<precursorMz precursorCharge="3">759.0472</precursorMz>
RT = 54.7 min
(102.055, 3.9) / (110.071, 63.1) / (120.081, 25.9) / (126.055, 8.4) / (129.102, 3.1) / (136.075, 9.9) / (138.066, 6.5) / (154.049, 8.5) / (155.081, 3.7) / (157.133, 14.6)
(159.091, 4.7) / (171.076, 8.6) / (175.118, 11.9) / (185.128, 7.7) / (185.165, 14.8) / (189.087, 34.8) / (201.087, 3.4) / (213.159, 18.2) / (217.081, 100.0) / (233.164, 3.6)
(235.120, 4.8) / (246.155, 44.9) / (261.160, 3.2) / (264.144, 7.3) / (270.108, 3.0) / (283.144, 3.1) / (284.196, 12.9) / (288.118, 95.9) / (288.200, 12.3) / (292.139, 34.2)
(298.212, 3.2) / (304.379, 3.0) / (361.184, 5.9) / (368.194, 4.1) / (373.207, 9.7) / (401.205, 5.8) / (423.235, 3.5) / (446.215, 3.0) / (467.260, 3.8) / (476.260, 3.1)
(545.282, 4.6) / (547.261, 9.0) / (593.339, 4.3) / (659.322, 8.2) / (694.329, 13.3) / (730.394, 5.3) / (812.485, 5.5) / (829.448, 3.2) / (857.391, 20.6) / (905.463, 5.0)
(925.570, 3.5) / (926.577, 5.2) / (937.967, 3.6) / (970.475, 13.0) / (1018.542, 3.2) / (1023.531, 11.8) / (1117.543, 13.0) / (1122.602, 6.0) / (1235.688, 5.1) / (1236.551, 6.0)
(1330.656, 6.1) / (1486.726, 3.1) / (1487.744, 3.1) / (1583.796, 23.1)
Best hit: SEAIPGHPGVNVFLYFWDAR, confident, 99%
Mods: none
Elemental formula: C108H151N27O28
Theoretical neutral mass: 2274.1222 Da
Error: -1.1 ppm
Explained intensity: 76%
Cleavages seen: 13 of 19
Observed mass: 2274.120 Da
Residues the ladder does not order: S1-E2, P5-H7, P8-V10, N11-V12
Fragment assignments: 217.081 -> b2 | 288.118 -> b3 | 110.071 -> immonium H | 246.155 -> y2 | 189.087 -> a2 | 292.139 -> PGH internal | 120.081 -> immonium F | 1583.796 -> y13 | 857.391 -> y6 | 157.133 -> AI-CO internal | 694.329 -> y5 | 1117.543 -> y8 | 970.475 -> y7 | 175.118 -> y1 | 136.075 -> immonium Y | 373.207 -> a4 | 547.261 -> y4 | 185.128 -> AI internal | 1330.656 -> y10 | 361.184 -> y3 | 401.205 -> b4 | 235.120 -> HP internal | 159.091 -> immonium W | 545.282 -> PGHPGV internal | 368.194 -> PGVN internal | 102.055 -> immonium E | 467.260 -> PGVNV internal | 155.081 -> PG internal | 233.164 -> FL-CO internal | 937.967 -> y16++ | 201.087 -> EA internal | 261.160 -> FL internal | 270.108 -> b3-H2O | 446.215 -> PGHPG internal

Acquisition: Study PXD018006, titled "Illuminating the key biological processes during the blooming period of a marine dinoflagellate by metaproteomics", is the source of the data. Sample origin: Prorocentrum donghaiense. The sample: material: cells (field phytoplankton); setting: coastal sea, dinoflagellate bloom area; extract: tryptic peptides, high-pH reversed-phase fraction. Cleaved with trypsin. Fragmentation by HCD; spectra measured on Q Exactive HF.